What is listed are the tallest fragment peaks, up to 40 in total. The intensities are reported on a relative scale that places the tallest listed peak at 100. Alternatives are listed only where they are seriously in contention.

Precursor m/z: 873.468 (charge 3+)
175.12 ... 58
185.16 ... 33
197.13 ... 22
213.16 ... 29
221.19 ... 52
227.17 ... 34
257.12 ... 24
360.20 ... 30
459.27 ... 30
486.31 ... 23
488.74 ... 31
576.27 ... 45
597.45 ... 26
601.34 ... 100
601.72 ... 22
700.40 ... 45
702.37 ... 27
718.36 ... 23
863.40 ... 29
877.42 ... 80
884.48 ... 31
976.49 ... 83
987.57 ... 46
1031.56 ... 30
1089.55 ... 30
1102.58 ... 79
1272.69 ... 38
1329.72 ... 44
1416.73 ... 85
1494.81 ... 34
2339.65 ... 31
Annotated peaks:
- 175.12: y1
- 360.20: y3
- 459.27: y4
- 601.34: y6
- 700.40: y7
- 987.57: y10
- 1102.58: y11
- 1272.69: y13
- 1329.72: y14
- 1416.73: y15
- 576.27: b5
- 877.42: b8
- 976.49: b9
- 1089.55: b10
- 197.13: b2-CH4SO
- 185.16: internal VL-CO
- 213.16: internal VL
- 227.17: internal LL
Leading candidate: LM[Oxidation]TDVPFGVLLSGGLDSSLVAAVANR, 99%
Matched intensity: 70% | Bond coverage: 14 of 25 | Observed mass: 2617.382 Da | Order not fixed by the main ion series: L1-V5, P6-G8, G14-L15, S17-L19, A24-N25

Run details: Sample organism: Nicotiana benthamiana. Sample conditions: material: leaf; treatment: biotin labelling; extract: streptavidin enrichment of biotinylated proteins. The proteins underwent trypsin digestion. Instrument: Q Exactive (fragmentation by HCD).